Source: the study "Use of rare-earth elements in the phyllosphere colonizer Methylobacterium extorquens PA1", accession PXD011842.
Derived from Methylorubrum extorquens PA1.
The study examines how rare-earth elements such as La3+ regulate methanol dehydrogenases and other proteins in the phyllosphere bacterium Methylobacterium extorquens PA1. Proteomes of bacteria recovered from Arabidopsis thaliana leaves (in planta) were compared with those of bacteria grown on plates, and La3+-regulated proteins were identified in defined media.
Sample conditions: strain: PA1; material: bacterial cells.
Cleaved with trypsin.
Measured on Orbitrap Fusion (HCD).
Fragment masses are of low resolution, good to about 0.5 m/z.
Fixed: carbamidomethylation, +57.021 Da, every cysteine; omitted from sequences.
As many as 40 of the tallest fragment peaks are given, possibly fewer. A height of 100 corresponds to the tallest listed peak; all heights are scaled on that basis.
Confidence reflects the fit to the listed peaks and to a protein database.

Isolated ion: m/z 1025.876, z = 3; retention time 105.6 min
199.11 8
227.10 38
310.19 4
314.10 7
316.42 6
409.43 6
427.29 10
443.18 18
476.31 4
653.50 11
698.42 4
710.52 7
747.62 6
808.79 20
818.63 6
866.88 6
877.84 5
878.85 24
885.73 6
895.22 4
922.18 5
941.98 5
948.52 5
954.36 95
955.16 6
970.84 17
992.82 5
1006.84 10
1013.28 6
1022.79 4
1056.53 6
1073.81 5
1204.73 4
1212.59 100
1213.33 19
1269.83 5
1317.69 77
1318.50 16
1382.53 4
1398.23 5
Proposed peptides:
- TDPEPLPSEVAGLAGRPEADNLVGIFAALR (fairly confident, 90%)
PTMs: none | Formula: C136H219N37O44 | Monoisotopic mass: 3074.6037 Da | Explained intensity: 52% | Backbone bonds with an ion: 8 of 29 | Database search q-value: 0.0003 | Organism: Methylorubrum extorquens | Neutral mass: 3074.606 Da
Fragment assignments: 1212.59 is y24++; 1317.69 is y26++; 878.85 is y26+++; 808.79 is y24+++; 443.18 is b4+; 970.84 is y19++; 653.50 is b6+; 199.11 is b2-H2O+; 314.10 is b3+; 885.73 is y17++; 747.62 is y7+; 1073.81 is y10+; 948.52 is b9-H2O+; 941.98 is y18++